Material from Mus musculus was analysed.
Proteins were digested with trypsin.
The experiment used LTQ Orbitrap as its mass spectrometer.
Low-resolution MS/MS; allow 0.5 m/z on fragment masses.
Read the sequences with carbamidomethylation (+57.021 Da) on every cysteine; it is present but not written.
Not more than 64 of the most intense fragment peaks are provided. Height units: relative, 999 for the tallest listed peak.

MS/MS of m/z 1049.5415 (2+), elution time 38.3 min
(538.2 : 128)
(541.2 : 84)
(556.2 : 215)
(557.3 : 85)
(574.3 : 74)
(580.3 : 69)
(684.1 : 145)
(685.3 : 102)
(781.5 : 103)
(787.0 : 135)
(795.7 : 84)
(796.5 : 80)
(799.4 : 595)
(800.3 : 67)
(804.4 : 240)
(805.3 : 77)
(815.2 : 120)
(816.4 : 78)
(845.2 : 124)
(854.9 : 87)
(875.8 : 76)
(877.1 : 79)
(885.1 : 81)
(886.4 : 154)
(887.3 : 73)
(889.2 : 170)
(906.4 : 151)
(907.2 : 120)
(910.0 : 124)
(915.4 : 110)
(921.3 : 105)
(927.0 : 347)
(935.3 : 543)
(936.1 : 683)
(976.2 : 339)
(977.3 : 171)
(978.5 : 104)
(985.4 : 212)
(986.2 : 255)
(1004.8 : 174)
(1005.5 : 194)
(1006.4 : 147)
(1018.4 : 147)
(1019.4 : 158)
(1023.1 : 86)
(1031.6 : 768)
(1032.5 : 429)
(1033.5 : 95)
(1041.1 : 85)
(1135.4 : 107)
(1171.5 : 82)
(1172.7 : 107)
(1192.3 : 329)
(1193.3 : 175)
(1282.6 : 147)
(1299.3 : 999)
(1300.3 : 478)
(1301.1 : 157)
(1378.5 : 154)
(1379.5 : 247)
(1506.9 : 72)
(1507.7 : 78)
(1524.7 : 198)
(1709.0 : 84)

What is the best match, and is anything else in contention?
- LDVYTQWHQQPQTTKPK - secure

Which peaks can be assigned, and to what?
799.4 -> y(7), 1192.3 -> y(10) +HQQ, 935.3 -> y(15)^2+, 906.4 -> b(7), 1171.5 -> b(9) +HQ, 1299.3 -> b(10) +Q, 1524.7 -> b(12) +PQ, 976.2 -> b(16)^2+, 556.2 -> y(5)-H2O, 684.1 -> y(6)-H2O, 889.2 -> b(7)-NH3, 1379.5 -> b(11)-NH3, 1507.7 -> b(12)-NH3, 804.4 -> y(13)^2+ or b(13)-H2O^2+, 1378.5 -> y(11) or b(11)-H2O, 557.3 -> y(5)-H2O iso1, 800.3 -> y(7) iso1, 1193.3 -> y(10) iso1, 1300.3 -> b(10) iso1

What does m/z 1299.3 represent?
m/z 1299.3 is b(10): the first 10 residues (LDVYTQWHQQ), charge 1+.

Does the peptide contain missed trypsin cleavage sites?
No missed sites.

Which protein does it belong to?
Palladin (Palld, Q9ET54), residues 1348 to 1364.

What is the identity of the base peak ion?
The signal at m/z 1299.3 is annotated b(10): the first 10 residues (LDVYTQWHQQ), charge 1+.